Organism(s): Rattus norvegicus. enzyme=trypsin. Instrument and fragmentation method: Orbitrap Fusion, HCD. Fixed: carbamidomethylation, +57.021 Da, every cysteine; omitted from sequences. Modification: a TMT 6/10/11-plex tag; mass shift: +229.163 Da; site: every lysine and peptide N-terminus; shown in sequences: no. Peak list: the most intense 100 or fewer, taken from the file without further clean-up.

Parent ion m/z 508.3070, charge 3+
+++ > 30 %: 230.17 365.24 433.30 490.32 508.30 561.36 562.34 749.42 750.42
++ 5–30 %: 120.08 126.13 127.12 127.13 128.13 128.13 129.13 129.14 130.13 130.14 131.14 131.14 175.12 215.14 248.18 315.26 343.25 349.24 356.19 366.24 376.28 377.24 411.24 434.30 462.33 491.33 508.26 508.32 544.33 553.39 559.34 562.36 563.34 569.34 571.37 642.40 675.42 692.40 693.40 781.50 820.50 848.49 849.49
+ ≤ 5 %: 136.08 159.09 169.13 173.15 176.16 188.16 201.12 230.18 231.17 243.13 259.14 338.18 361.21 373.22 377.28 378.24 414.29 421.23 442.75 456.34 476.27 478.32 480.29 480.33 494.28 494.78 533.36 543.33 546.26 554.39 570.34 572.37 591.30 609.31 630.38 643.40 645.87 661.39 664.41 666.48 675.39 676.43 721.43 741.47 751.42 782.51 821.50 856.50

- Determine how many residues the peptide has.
  Peptide length = 10 residues.

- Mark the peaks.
  y1 (376.28); y2 (433.30); y3 (562.34); y4 (675.42); b1 (377.24); b2 (490.32); b3 (561.36); b4 (692.40); b5 (749.42); b6 (848.49); y3-H2O (544.33); a1 (349.24); a2 (462.33); a3 (533.36); a4 (664.41); a5 (721.43); a6 (820.50); LE-CO internal (215.14); LE internal (243.13); imm. F (120.08); tag ion (230.17); reporter (126.13); reporter (127.12); reporter (127.13); reporter (128.13); reporter (128.13); reporter (129.13); reporter (129.14); reporter (130.13); reporter (130.14); reporter (131.14); reporter (131.14); tag ion isotope (231.17); y1 isotope (377.28); b1 isotope (378.24); y2 isotope (434.30); b2 isotope (491.33); b3 isotope (562.36); y3 isotope (563.34); y4 isotope (676.43); b4 isotope (693.40); b5 isotope (750.42); a6 isotope (821.50); b6 isotope (849.49)

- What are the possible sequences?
  FLAMGVLEGK 99%